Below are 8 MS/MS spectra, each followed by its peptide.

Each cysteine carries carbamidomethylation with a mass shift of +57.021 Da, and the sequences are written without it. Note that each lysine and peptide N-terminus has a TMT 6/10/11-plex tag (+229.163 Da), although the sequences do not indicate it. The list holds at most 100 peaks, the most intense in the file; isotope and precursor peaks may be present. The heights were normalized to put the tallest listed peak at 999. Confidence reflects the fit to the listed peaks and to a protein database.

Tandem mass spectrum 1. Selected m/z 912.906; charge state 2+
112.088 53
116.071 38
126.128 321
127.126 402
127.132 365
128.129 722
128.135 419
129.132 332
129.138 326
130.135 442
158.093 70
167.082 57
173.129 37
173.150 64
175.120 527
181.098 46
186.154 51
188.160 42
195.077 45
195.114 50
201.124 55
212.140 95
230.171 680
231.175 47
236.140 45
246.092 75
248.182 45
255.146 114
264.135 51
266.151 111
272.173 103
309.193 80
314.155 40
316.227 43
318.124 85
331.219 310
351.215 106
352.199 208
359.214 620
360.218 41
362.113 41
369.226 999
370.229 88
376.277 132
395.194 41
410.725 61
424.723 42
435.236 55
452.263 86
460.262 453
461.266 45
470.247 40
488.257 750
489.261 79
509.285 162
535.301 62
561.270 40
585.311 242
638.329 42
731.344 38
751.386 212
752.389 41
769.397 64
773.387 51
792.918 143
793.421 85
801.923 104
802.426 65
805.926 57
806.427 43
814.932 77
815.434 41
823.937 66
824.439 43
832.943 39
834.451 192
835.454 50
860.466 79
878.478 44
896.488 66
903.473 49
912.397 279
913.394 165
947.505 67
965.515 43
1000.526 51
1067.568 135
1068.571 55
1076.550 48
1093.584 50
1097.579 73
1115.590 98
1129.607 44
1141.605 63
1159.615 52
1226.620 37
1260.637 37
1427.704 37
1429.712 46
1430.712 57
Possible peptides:
* EEPPS[Phospho]PVETT[Phospho]PPR	0.90
* EEPPSPVET[Phospho]T[Phospho]PPR	0.05
Localization is not certain.
Bond coverage: 6 of 12 | From protein: Lysine-specific demethylase PHF2 (Phf2, Q9WTU0) | Measured neutral mass: 1823.797 Da | Order not fixed by the main ion series: P4-T10
Marked peaks (top candidate): 175.120 [y1] | 272.173 [y2] | 369.226 [y3] | 359.214 [b1] | 488.257 [b2] | 585.311 [b3] | 158.093 [y1-NH3] | 255.146 [y2-NH3] | 351.215 [y3-H2O] | 352.199 [y3-NH3] | 452.263 [y4-H3PO4] | 878.478 [y8-H3PO4] | 470.247 [b2-H2O] | 751.386 [b5-H3PO4] | 947.505 [b7-H3PO4] | 1076.550 [b8-H3PO4] | 331.219 [a1] | 460.262 [a2] | 195.114 [int(PP)] | 362.113 [int(PPS[Phospho])] | 112.088 [Imm-R-NH3] | 230.171 [intact tag] | 126.128 [reporter] | 127.126 [reporter] | 127.132 [reporter] | 128.129 [reporter] | 128.135 [reporter] | 129.132 [reporter] | 129.138 [reporter] | 130.135 [reporter] | 231.175 [intact tag M+1] | 360.218 [b1 M+1] | 370.229 [y3 M+1] | 461.266 [a2 M+1] | 489.261 [b2 M+1] | 752.389 [b5-H3PO4 M+1]

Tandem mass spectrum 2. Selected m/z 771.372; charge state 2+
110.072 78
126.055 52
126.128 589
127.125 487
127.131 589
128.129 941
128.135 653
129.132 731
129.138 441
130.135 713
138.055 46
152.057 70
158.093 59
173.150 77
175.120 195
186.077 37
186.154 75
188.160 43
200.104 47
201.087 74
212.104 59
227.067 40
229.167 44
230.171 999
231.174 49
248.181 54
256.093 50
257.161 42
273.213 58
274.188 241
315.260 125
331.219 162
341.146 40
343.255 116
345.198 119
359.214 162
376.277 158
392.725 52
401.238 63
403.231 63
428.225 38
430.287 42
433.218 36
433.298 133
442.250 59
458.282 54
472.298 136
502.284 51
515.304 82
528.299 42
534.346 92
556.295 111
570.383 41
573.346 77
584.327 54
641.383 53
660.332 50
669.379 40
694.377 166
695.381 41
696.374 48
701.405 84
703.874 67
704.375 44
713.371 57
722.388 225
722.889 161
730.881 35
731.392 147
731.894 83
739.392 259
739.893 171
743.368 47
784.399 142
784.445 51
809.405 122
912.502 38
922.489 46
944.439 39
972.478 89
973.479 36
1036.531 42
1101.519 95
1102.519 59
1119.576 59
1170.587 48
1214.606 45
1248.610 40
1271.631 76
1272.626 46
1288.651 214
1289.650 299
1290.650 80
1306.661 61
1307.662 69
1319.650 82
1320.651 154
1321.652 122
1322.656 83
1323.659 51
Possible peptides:
* IETQT[Phospho]QEEVR	0.99
Bond coverage: 8 of 9 | From protein: Secretogranin-2 (Scg2, Q03517) | Measured neutral mass: 1540.729 Da | Order not fixed by the main ion series: Q6-E7
Marked peaks: 175.120 [y1] | 274.188 [y2] | 403.231 [y3] | 660.332 [y5] | 343.255 [b1] | 472.298 [b2] | 573.346 [b3] | 701.405 [b4] | 158.093 [y1-NH3] | 257.161 [y2-NH3] | 743.368 [y6-H3PO4] | 972.478 [y8-H3PO4] | 1101.519 [y9-H3PO4] | 784.445 [b5-H3PO4] | 912.502 [b6-H3PO4] | 1170.587 [b8-H3PO4] | 315.260 [a1] | 722.388 [precursor-H3PO4^2] | 230.171 [intact tag] | 126.128 [reporter] | 127.125 [reporter] | 127.131 [reporter] | 128.129 [reporter] | 128.135 [reporter] | 129.132 [reporter] | 129.138 [reporter] | 130.135 [reporter] | 231.174 [intact tag M+1] | 722.889 [precursor-H3PO4^2 M+1] | 973.479 [y8-H3PO4 M+1] | 1102.519 [y9-H3PO4 M+1]

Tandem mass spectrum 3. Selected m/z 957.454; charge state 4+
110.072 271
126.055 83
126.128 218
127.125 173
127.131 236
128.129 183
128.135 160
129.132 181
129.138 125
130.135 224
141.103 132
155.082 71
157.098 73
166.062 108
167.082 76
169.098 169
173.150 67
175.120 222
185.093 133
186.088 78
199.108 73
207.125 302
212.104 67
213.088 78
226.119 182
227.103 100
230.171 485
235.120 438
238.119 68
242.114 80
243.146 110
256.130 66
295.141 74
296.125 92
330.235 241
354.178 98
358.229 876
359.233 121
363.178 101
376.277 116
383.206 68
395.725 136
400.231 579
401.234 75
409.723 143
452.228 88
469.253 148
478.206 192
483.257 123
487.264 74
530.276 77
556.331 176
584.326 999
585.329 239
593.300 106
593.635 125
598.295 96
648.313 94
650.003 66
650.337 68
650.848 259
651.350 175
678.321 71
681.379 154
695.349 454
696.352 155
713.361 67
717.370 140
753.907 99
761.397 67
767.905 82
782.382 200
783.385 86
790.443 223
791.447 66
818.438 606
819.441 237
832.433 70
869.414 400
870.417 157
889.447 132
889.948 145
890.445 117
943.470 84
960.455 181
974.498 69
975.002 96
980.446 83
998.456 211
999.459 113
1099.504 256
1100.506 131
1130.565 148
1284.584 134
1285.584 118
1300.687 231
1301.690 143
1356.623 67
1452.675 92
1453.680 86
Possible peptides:
* QPEPHPGSLQPHQDLGLESPAGQTESSPES[Phospho]PQR	0.98
Bond coverage: 11 of 32 | From protein: Coiled-coil domain-containing protein 86 (Ccdc86, Q9JJ89) | Measured neutral mass: 3825.787 Da | Order not fixed by the main ion series: P2-E3, P6-S8, L9-Q10, P11-H12, Q13-D14, L15-G16, L17-S30, P31-Q32
Marked peaks: 175.120 [y1] | 400.231 [y3] | 358.229 [b1] | 584.326 [b3] | 681.379 [b4] | 818.438 [b5] | 409.723 [b5^2] | 530.276 [b8^2] | 1300.687 [b10] | 650.848 [b10^2] | 767.905 [b12^2] | 889.447 [b14^2] | 593.300 [b14^3] | 974.498 [b16^2] | 650.003 [b16^3] | 383.206 [y3-NH3] | 469.253 [y4-H3PO4] | 598.295 [y5-H3PO4] | 695.349 [y6-H3PO4] | 782.382 [y7-H3PO4] | 869.414 [y8-H3PO4] | 998.456 [y9-H3PO4] | 1099.504 [y10-H3PO4] | 1284.584 [y12-H3PO4] | 678.321 [y13-H3PO4^2] | 1452.675 [y14-H3PO4] | 1130.565 [b19-NH3^2] | 330.235 [a1] | 556.331 [a3] | 790.443 [a5] | 141.103 [int(PA-CO)] | 155.082 [int(PG)] | 157.098 [int(SP-CO)] | 167.082 [int(SP-H2O)] | 169.098 [int(PA)] | 185.093 [int(SP)] | 186.088 [int(GQ)] | 199.108 [int(PE-CO)] | 207.125 [int(PH-CO)] | 226.119 [int(QP)] | 227.103 [int(PE)] | 235.120 [int(PH)] | 238.119 [int(SPA-H2O)] | 242.114 [int(PGS)] | 256.130 [int(SPA)] | 354.178 [int(PAGQ)] | 363.178 [int(QPH)] | 478.206 [int(PHQD)] | 483.257 [int(PGSLQ)] | 648.313 [int(PHQDLG)] | 110.072 [Imm-H] | 230.171 [intact tag] | 126.128 [reporter] | 127.125 [reporter] | 127.131 [reporter] | 128.129 [reporter] | 128.135 [reporter] | 129.132 [reporter] | 129.138 [reporter] | 130.135 [reporter] | 359.233 [b1 M+1] | 401.234 [y3 M+1] | 585.329 [b3 M+1] | 593.635 [b14^3 M+1] | 650.337 [b16^3 M+1] | 651.350 [b10^2 M+1] | 696.352 [y6-H3PO4 M+1] | 783.385 [y7-H3PO4 M+1] | 791.447 [a5 M+1] | 819.441 [b5 M+1] | 870.417 [y8-H3PO4 M+1] | 889.948 [b14^2 M+1] | 890.445 [b14^2 M+2] | 975.002 [b16^2 M+1] | 999.459 [y9-H3PO4 M+1] | 1100.506 [y10-H3PO4 M+1] | 1285.584 [y12-H3PO4 M+1] | 1301.690 [b10 M+1] | 1453.680 [y14-H3PO4 M+1]

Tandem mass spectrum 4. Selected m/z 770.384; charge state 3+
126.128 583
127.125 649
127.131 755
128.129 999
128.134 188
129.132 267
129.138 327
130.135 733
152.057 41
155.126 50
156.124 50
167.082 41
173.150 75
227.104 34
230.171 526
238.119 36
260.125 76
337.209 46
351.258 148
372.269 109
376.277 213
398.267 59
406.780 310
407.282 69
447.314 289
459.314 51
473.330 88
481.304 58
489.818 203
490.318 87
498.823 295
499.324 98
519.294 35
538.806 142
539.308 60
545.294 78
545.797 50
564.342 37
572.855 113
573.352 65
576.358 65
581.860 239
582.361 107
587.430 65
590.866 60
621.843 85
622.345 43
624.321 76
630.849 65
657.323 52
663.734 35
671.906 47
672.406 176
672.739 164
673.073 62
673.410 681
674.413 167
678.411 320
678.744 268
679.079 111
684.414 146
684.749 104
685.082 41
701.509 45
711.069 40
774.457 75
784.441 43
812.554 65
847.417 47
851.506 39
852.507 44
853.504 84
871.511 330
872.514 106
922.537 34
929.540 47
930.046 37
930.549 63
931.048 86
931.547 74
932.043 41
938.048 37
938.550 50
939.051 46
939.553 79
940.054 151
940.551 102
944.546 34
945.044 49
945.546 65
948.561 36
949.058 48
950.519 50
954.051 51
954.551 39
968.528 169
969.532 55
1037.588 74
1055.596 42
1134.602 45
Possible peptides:
* KRS[Phospho]PS[Phospho]PS[Phospho]PTPEAK	0.90
* KRS[Phospho]PS[Phospho]PSPT[Phospho]PEAK	0.05
Localization is not certain.
Bond coverage: 8 of 12 | From protein: SWI/SNF complex subunit SMARCC2 (Smarcc2, Q6PDG5) | Measured neutral mass: 2308.130 Da | Order not fixed by the main ion series: S3-S7
Marked peaks (top candidate): 376.277 [y1] | 447.314 [y2] | 576.358 [y3] | 673.410 [y4] | 337.209 [y4^2] | 774.457 [y5] | 871.511 [y6] | 587.430 [b1] | 372.269 [b2^2] | 853.504 [y6-H2O] | 1037.588 [y8-H3PO4] | 519.294 [y8-H3PO4^2] | 812.554 [b3-H3PO4] | 406.780 [b3-H3PO4^2] | 538.806 [b5-H3PO4^2] | 230.171 [intact tag] | 126.128 [reporter] | 127.125 [reporter] | 127.131 [reporter] | 128.129 [reporter] | 128.134 [reporter] | 129.132 [reporter] | 129.138 [reporter] | 130.135 [reporter] | 407.282 [b3-H3PO4^2 M+1] | 539.308 [b5-H3PO4^2 M+1] | 674.413 [y4 M+1] | 872.514 [y6 M+1]

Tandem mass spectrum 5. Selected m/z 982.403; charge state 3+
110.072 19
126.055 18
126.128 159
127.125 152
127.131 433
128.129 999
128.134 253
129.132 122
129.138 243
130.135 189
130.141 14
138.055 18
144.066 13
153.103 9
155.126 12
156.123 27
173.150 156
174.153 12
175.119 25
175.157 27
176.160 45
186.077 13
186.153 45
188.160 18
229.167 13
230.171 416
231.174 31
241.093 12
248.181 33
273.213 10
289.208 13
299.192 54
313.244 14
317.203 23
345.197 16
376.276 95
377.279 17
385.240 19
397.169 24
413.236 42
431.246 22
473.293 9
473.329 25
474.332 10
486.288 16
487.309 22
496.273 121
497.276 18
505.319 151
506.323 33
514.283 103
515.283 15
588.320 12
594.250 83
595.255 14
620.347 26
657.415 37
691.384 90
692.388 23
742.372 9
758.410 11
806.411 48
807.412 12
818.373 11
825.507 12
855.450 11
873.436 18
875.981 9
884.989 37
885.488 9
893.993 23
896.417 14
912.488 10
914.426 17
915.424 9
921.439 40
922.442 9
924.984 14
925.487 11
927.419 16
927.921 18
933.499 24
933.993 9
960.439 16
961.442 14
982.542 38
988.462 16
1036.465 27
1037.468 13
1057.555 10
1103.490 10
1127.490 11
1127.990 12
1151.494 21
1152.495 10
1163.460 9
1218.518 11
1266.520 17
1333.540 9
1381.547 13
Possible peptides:
* S[Phospho]NT[Phospho]PMGDKDDDDDDDADEK	0.99
Bond coverage: 13 of 18 | From protein: E3 ubiquitin-protein ligase UBR4 (Ubr4, A2AN08) | Measured neutral mass: 2944.187 Da | Order not fixed by the main ion series: N2-T3, P4-D7, K8-D9
Marked peaks: 376.276 [y1] | 505.319 [y2] | 620.347 [y3] | 691.384 [y4] | 806.411 [y5] | 921.439 [y6] | 1036.465 [y7] | 1151.494 [y8] | 1266.520 [y9] | 1381.547 [y10] | 927.419 [y12^2] | 1127.490 [y16^2] | 397.169 [b1] | 487.309 [y2-H2O] | 413.236 [b2-H3PO4] | 594.250 [b3-H3PO4] | 588.320 [int(DKD)] | 758.410 [int(PMGDK)] | 873.436 [int(PMGDKD)] | 230.171 [intact tag] | 126.128 [reporter] | 127.125 [reporter] | 127.131 [reporter] | 128.129 [reporter] | 128.134 [reporter] | 129.132 [reporter] | 129.138 [reporter] | 130.135 [reporter] | 130.141 [reporter] | 231.174 [intact tag M+1] | 377.279 [y1 M+1] | 506.323 [y2 M+1] | 595.255 [b3-H3PO4 M+1] | 692.388 [y4 M+1] | 807.412 [y5 M+1] | 922.442 [y6 M+1] | 927.921 [y12^2 M+1] | 1037.468 [y7 M+1] | 1127.990 [y16^2 M+1] | 1152.495 [y8 M+1]

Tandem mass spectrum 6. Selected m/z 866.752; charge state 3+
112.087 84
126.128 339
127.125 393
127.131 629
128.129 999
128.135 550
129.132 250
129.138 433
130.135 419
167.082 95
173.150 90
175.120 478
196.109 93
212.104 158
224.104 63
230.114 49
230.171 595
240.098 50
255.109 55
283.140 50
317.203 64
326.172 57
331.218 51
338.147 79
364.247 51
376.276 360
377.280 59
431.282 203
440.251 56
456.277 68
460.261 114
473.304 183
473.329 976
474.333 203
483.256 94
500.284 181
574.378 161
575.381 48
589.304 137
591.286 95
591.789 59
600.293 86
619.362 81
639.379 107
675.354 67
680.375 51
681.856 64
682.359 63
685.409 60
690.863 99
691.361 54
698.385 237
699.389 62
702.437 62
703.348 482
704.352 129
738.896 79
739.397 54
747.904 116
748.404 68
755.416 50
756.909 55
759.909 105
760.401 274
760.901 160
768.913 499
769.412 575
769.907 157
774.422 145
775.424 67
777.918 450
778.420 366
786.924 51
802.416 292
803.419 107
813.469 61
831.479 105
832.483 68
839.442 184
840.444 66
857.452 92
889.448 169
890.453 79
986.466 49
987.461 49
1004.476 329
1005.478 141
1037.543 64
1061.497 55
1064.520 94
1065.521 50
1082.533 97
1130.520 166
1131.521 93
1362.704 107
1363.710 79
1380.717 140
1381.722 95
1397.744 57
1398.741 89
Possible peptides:
* TEENVSDGS[Phospho]PNAGTVEQTPK	0.98
Bond coverage: 13 of 19 | From protein: Cyclin-dependent kinase inhibitor 1B (Cdkn1b, P46414) | Measured neutral mass: 2597.234 Da | Order not fixed by the main ion series: S9-V15
Marked peaks: 376.276 [y1] | 473.329 [y2] | 574.378 [y3] | 702.437 [y4] | 831.479 [y5] | 331.218 [b1] | 460.261 [b2] | 589.304 [b3] | 703.348 [b4] | 802.416 [b5] | 889.448 [b6] | 1004.476 [b7] | 1061.497 [b8] | 685.409 [y4-NH3] | 813.469 [y5-H2O] | 986.466 [b7-H2O] | 1130.520 [b9-H3PO4] | 675.354 [a4] | 774.422 [a5] | 212.104 [int(AGT-H2O)] | 230.114 [int(AGT)] | 283.140 [int(PNA)] | 230.171 [intact tag] | 126.128 [reporter] | 127.125 [reporter] | 127.131 [reporter] | 128.129 [reporter] | 128.135 [reporter] | 129.132 [reporter] | 129.138 [reporter] | 130.135 [reporter] | 377.280 [y1 M+1] | 474.333 [y2 M+1] | 575.381 [y3 M+1] | 704.352 [b4 M+1] | 775.424 [a5 M+1] | 803.419 [b5 M+1] | 832.483 [y5 M+1] | 890.453 [b6 M+1] | 987.461 [b7-H2O M+1] | 1005.478 [b7 M+1] | 1131.521 [b9-H3PO4 M+1]

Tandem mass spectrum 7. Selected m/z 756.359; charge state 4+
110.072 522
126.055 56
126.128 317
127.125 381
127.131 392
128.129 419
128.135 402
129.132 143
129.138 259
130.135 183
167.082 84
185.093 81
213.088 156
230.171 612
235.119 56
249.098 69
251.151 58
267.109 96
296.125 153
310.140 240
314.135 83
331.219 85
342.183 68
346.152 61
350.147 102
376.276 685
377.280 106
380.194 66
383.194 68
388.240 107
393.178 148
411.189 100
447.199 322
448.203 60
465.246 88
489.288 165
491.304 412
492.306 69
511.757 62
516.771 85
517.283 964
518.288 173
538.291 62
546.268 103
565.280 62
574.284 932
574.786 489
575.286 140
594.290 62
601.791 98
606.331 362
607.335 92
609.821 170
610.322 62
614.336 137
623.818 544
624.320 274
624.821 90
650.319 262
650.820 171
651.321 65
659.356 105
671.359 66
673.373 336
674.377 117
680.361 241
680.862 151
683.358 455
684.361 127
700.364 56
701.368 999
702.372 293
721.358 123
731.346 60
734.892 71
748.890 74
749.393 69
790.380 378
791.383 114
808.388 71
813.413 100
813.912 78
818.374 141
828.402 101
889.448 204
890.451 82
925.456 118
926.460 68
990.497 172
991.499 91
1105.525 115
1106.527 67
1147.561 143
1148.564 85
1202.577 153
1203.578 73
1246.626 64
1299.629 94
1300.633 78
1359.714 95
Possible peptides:
* TGEPSPPHDVLHEPPDTVS[Phospho]DDDK	0.99
Bond coverage: 15 of 22 | From protein: RalA-binding protein 1 (Ralbp1, Q62172) | Measured neutral mass: 3021.407 Da | Order not fixed by the main ion series: P6-H8, P14-S19
Marked peaks: 376.276 [y1] | 491.304 [y2] | 606.331 [y3] | 721.358 [y4] | 331.219 [b1] | 388.240 [b2] | 517.283 [b3] | 614.336 [b4] | 701.368 [b5] | 516.771 [b8^2] | 1147.561 [b9] | 574.284 [b9^2] | 1246.626 [b10] | 623.818 [b10^2] | 1359.714 [b11] | 680.361 [b11^2] | 748.890 [b12^2] | 813.413 [b13^2] | 790.380 [y5-H3PO4] | 889.448 [y6-H3PO4] | 990.497 [y7-H3PO4] | 1105.525 [y8-H3PO4] | 1202.577 [y9-H3PO4] | 601.791 [y9-H3PO4^2] | 1299.629 [y10-H3PO4] | 650.319 [y10-H3PO4^2] | 683.358 [b5-H2O] | 565.280 [b9-H2O^2] | 671.359 [b11-H2O^2] | 489.288 [a3] | 673.373 [a5] | 167.082 [int(PS-H2O)] | 185.093 [int(PS)] | 213.088 [int(PD)] | 235.119 [int(PH)] | 249.098 [int(HE-H2O)] | 251.151 [int(LH)] | 267.109 [int(HE)] | 296.125 [int(EPS-H2O)] | 310.140 [int(PPD)] | 314.135 [int(EPS)] | 350.147 [int(PHD)] | 380.194 [int(LHE)] | 411.189 [int(EPSP)] | 447.199 [int(PPHD)] | 465.246 [int(HDVL)] | 546.268 [int(PPHDV)] | 659.356 [int(PPHDVL)] | 110.072 [Imm-H] | 230.171 [intact tag] | 126.128 [reporter] | 127.125 [reporter] | 127.131 [reporter] | 128.129 [reporter] | 128.135 [reporter] | 129.132 [reporter] | 129.138 [reporter] | 130.135 [reporter] | 377.280 [y1 M+1] | 448.203 [int(PPHD) M+1] | 492.306 [y2 M+1] | 518.288 [b3 M+1] | 574.786 [b9^2 M+1] | 575.286 [b9^2 M+2] | 607.335 [y3 M+1] | 624.320 [b10^2 M+1] | 624.821 [b10^2 M+2] | 650.820 [y10-H3PO4^2 M+1] | 651.321 [y10-H3PO4^2 M+2] | 674.377 [a5 M+1] | 680.862 [b11^2 M+1] | 684.361 [b5-H2O M+1] | 702.372 [b5 M+1] | 749.393 [b12^2 M+1] | 791.383 [y5-H3PO4 M+1] | 813.912 [b13^2 M+1] | 890.451 [y6-H3PO4 M+1] | 991.499 [y7-H3PO4 M+1] | 1106.527 [y8-H3PO4 M+1] | 1148.564 [b9 M+1] | 1203.578 [y9-H3PO4 M+1] | 1300.633 [y10-H3PO4 M+1]

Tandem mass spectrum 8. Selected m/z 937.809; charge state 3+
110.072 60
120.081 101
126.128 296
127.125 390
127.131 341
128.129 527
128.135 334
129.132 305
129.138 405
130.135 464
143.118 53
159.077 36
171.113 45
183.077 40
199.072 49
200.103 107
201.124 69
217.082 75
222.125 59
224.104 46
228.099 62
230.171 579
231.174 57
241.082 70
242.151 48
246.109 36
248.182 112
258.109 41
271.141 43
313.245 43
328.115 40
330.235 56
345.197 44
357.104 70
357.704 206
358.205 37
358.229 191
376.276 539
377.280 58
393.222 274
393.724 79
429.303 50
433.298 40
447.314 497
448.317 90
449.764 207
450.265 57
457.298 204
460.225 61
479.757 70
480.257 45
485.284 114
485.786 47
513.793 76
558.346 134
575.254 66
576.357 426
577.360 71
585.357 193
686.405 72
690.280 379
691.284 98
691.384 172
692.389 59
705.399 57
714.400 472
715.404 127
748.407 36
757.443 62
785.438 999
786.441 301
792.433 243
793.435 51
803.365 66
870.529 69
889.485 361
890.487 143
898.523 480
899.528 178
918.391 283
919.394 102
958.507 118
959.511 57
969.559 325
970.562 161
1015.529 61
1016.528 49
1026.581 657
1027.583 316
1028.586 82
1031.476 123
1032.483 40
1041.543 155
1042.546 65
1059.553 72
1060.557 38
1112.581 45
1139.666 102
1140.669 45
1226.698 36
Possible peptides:
* QVQEAIAGISSAAQATS[Phospho]PTDEAK	0.98
Bond coverage: 16 of 22 | From protein: Catenin alpha-2 (Ctnna2, Q61301) | Measured neutral mass: 2810.405 Da | Order not fixed by the main ion series: S11-S17
Marked peaks: 376.276 [y1] | 447.314 [y2] | 576.357 [y3] | 691.384 [y4] | 792.433 [y5] | 889.485 [y6] | 358.229 [b1] | 457.298 [b2] | 585.357 [b3] | 714.400 [b4] | 785.438 [b5] | 898.523 [b6] | 969.559 [b7] | 1026.581 [b8] | 1139.666 [b9] | 1226.698 [b10] | 558.346 [y3-H2O] | 958.507 [y7-H3PO4] | 479.757 [y7-H3PO4^2] | 1059.553 [y8-H3PO4] | 330.235 [a1] | 429.303 [a2] | 686.405 [a4] | 757.443 [a5] | 870.529 [a6] | 143.118 [int(GI-CO)] | 159.077 [int(SA)] | 171.113 [int(GI)] | 199.072 [int(TD-H2O)] | 200.103 [int(AQ)] | 201.124 [int(IS)] | 217.082 [int(TD)] | 228.099 [int(SSA-H2O)] | 242.151 [int(IAG)] | 246.109 [int(SSA)] | 258.109 [int(QE)] | 271.141 [int(AAQ)] | 230.171 [intact tag] | 126.128 [reporter] | 127.125 [reporter] | 127.131 [reporter] | 128.129 [reporter] | 128.135 [reporter] | 129.132 [reporter] | 129.138 [reporter] | 130.135 [reporter] | 231.174 [intact tag M+1] | 377.280 [y1 M+1] | 448.317 [y2 M+1] | 480.257 [y7-H3PO4^2 M+1] | 577.360 [y3 M+1] | 692.389 [y4 M+1] | 715.404 [b4 M+1] | 786.441 [b5 M+1] | 793.435 [y5 M+1] | 890.487 [y6 M+1] | 899.528 [b6 M+1] | 959.511 [y7-H3PO4 M+1] | 970.562 [b7 M+1] | 1027.583 [b8 M+1] | 1028.586 [b8 M+2] | 1060.557 [y8-H3PO4 M+1] | 1140.669 [b9 M+1]

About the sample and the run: Source species: Mus musculus.